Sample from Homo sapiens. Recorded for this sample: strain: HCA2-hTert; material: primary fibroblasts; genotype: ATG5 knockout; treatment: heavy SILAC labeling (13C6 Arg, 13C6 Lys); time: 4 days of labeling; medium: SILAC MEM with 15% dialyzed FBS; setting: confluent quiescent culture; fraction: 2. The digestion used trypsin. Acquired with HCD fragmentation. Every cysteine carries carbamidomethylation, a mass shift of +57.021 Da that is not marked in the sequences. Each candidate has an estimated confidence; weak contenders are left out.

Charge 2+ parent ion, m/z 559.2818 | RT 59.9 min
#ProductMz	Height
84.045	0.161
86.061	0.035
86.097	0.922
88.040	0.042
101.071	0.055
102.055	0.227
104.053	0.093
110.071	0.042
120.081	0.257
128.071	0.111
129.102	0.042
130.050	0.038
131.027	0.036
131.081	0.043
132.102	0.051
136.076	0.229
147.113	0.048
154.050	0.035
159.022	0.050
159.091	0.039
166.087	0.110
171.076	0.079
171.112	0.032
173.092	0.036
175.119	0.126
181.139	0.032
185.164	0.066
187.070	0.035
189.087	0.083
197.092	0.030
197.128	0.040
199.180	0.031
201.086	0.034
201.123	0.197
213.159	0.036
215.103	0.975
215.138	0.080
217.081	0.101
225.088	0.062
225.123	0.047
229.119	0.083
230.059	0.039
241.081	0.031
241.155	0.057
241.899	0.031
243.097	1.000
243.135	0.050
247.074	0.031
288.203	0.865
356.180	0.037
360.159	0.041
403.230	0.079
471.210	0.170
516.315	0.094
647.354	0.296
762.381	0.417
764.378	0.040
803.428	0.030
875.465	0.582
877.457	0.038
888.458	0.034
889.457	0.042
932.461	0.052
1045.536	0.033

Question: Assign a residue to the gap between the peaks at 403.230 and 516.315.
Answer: The residue mass of leucine or isoleucine (L/I) is 113.084, which matches the gap of 113.085.

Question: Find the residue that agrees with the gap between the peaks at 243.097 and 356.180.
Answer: Difference 113.083, in line with leucine or isoleucine (L/I) (residue mass 113.084).

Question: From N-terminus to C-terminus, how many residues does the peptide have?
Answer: It has 9 residues.

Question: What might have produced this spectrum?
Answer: (+42.01)-AEIDMLDIR
Certainty: near certain, 99%
Alternative assignments: -

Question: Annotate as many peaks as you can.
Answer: 243.097 = b2, 215.103 = a2, 86.097 = imm(L/I), 288.203 = y2, 875.465 = y7, 762.381 = y6, 647.354 = y5, 102.055 = imm(E), 201.123 = int. ID-CO, 471.210 = b4, 84.045 = imm(E-H2O), 175.119 = y1, 516.315 = y4, 104.053 = imm(M), 229.119 = int. ID, 215.138 = int. EI-CO, 403.230 = y3, 225.088 = b2-H2O, 243.135 = int. EI, 225.123 = int. EI-H2O, 88.040 = imm(D), 360.159 = int. IDM, 356.180 = b3, 86.061 = a1, 247.074 = int. DM

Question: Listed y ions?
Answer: y1, y2, y3, y4, y5, y6 and y7.